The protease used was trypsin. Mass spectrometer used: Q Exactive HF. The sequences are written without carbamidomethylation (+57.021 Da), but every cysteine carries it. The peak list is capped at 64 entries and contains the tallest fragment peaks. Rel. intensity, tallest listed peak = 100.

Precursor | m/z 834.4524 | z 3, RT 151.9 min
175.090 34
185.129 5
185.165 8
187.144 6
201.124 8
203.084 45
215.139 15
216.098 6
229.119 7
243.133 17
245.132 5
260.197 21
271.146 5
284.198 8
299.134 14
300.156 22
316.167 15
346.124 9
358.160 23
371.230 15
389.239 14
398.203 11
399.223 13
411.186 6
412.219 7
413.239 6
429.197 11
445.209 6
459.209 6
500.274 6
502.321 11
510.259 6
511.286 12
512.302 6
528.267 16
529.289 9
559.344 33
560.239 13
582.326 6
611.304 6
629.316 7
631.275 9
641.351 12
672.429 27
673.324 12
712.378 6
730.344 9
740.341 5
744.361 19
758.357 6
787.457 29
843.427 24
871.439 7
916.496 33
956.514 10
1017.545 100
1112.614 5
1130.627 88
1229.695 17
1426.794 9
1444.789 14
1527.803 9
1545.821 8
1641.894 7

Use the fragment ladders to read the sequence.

The precursor at m/z 834.4524, charge 3+, has a neutral mass of 2500.335 Da.

The y ladder begins at 19.018 (water plus a proton) and is read from the C-terminus:
y2 260.197: +241.179 = a gap that may be K + L/I (this step gives no order)
y3 389.239: +129.042 = E
y4 502.321: +113.082 = L/I
y5 559.344: +57.023 = G
y6 672.429: +113.085 = L/I
y7 787.457: +115.028 = D
y8 916.496: +129.039 = E
y9 1017.545: +101.049 = T
y10 1130.627: +113.082 = L/I
y11 1229.695: +99.068 = V
y? 1444.789: +215.094 = a gap that may be N + T, or Q + S (this step gives no order)
y? 1545.821: +101.032 = T
From the end of the y ladder to the whole peptide (MH+): 955.52 = an unresolved gap

In the b series, reading runs from the N-terminus and begins at a proton (1.007):
b2 203.084: +202.077 = a gap that may be A + M, or D + S, or T + T (this step gives no order)
b3 316.167: +113.083 = L/I
b4 445.209: +129.042 = E
b5 560.239: +115.030 = D
b6 673.324: +113.085 = L/I
b7 744.361: +71.037 = A
b8 843.427: +99.066 = V
b9 956.514: +113.087 = L/I

So far the sequence reads <gap 202.077>LEDLAVLT<gap 215.094>VLTEDLGLE<gap 241.179>, with masses in place of the unread parts. L is written for L/I.

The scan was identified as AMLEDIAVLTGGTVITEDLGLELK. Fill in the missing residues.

- AM: calculated 202.078, observed 202.077
- GGT: calculated 215.091, observed 215.094
- LK: calculated 241.179, observed 241.179
Total: 2500.335 Da calculated, 2500.335 Da from the precursor.

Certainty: firm
Assigned peaks:
- a2, 175.090
- internal-IA, 185.129
- internal-LT-CO, 187.144
- internal-TV, 201.124
- b2, 203.084
- internal-LT, 215.139
- internal-TGG, 216.098
- internal-DI, 229.119
- internal-LE, 243.133
- internal-ML, 245.132
- y2, 260.197
- internal-IAV, 284.198
- internal-DIA, 300.156
- b3, 316.167
- internal-TED, 346.124
- internal-LED, 358.160
- y3-H2O, 371.230
- y3, 389.239
- internal-DIAV, 399.223
- internal-LGLE, 413.239
- internal-EDIA, 429.197
- b4, 445.209
- internal-ITED, 459.209
- y9-H2O++, 500.274
- y4, 502.321
- y5, 559.344
- b5, 560.239
- y6, 672.429
- b6, 673.324
- b7, 744.361
- y7, 787.457
- b8, 843.427
- y8, 916.496
- b9, 956.514
- y9, 1017.545
- y10-H2O, 1112.614
- y10, 1130.627
- y11, 1229.695
- y14, 1444.789
- y15, 1545.821
- y16-NH3, 1641.894